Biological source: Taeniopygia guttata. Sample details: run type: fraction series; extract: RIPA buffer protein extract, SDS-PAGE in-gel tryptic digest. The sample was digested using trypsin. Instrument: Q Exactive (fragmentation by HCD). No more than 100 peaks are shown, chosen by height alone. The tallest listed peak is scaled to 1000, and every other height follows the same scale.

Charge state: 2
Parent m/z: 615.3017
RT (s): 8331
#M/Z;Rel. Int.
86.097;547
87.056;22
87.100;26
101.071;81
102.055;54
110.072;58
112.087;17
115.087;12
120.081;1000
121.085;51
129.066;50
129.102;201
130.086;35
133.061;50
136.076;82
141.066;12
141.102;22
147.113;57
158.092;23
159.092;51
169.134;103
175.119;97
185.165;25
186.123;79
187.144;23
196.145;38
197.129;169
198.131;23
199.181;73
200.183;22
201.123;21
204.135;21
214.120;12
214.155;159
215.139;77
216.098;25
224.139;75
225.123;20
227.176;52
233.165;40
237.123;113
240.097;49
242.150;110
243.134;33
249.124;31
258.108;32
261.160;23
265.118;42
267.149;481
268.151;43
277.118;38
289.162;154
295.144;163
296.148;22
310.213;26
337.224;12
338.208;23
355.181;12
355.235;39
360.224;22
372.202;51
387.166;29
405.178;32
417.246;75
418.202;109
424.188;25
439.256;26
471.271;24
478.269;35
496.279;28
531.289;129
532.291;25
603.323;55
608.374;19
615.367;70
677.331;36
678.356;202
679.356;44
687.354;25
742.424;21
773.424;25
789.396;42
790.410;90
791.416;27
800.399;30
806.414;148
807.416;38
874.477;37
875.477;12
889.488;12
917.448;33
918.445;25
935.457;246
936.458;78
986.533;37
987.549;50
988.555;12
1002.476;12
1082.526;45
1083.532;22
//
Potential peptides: {"FFEQFLEGGR": "very strong"}
Calculated monoisotopic mass: 1228.5877 Da
Share of listed intensity explained: 61%
Backbone bonds with an ion: 8 of 9
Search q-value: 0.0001
Protein: Ubiquitin thioesterase (OTUB1, A0A674G8A0)
Position in protein: 190-199
Organism: Taeniopygia guttata
Order taken from the database: none
Ion assignments: 175.119 y1, 289.162 y3, 418.202 y4, 531.289 y5, 678.356 y6, 806.414 y7, 935.457 y8, 1082.526 y9, 295.144 b2, 424.188 b3, 158.092 y1-NH3, 917.448 y8-H2O, 267.149 a2, 215.139 LE-CO internal, 225.123 LE-H2O internal, 233.165 FL-CO internal, 240.097 EQ-H2O internal, 243.134 LE internal, 249.124 FE-CO internal, 258.108 EQ internal, 261.160 FL internal, 277.118 FE internal, 387.166 FEQ-H2O internal, 405.178 FEQ internal, 86.097 L/I immonium, 101.071 Q immonium, 102.055 E immonium, 112.087 R-NH3 immonium, 120.081 F immonium, 87.100 L/I immonium M+1, 121.085 F immonium M+1, 268.151 a2 M+1, 296.148 b2 M+1, 532.291 y5 M+1, 679.356 y6 M+1, 807.416 y7 M+1, 918.445 y8-H2O M+1, 936.458 y8 M+1, 1083.532 y9 M+1